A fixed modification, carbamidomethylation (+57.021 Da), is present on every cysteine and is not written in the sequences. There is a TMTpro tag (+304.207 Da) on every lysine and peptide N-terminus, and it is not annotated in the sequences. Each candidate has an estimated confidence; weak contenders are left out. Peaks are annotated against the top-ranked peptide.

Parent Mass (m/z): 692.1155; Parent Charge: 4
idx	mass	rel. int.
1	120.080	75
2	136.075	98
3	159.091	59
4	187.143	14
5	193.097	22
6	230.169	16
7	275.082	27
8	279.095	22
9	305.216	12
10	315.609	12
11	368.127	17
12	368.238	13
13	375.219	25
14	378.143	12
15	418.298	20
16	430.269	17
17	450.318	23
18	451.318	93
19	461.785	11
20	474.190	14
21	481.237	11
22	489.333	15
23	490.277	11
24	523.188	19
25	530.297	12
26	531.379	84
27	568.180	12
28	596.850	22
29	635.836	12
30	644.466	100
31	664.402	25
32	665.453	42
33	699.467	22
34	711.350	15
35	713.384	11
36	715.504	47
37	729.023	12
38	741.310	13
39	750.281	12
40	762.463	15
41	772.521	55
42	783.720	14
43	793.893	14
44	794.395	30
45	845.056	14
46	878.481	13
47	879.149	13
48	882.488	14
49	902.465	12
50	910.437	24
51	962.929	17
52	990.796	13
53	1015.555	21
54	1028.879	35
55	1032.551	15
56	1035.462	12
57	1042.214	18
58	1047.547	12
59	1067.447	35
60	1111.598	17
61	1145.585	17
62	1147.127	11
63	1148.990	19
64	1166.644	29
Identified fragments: 120.08 -> Imm-F, 136.08 -> Imm-Y, 159.09 -> Imm-W, 275.08 -> internal-NC, 279.10 -> internal-YD, 305.22 -> tag ion, 418.30 -> b1, 451.32 -> y1, 531.38 -> b2, 644.47 -> b3, 665.45 -> y3, 715.50 -> b4, 762.46 -> y4-18, 772.52 -> b5
Rank 1: LLLAGYDDFNCNVWDTLK
How sure: highly likely
Mods: only the fixed ones
Chemical formula: C114[13C]14H195N25[15N]4O36S
Bonds covered: 7 of 17
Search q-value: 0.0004
Taxon: Homo sapiens
Precursor neutral mass: 2764.433 Da

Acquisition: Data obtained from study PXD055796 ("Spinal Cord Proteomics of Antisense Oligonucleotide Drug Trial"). The biological material was derived from Homo sapiens. Conditions of this sample: run type: fraction series; material: spinal cord tissue; extract: high-pH reversed-phase peptide fraction; fraction: 23. Proteins were subjected to digestion with trypsin. Instrument and fragmentation method: Orbitrap Astral, HCD.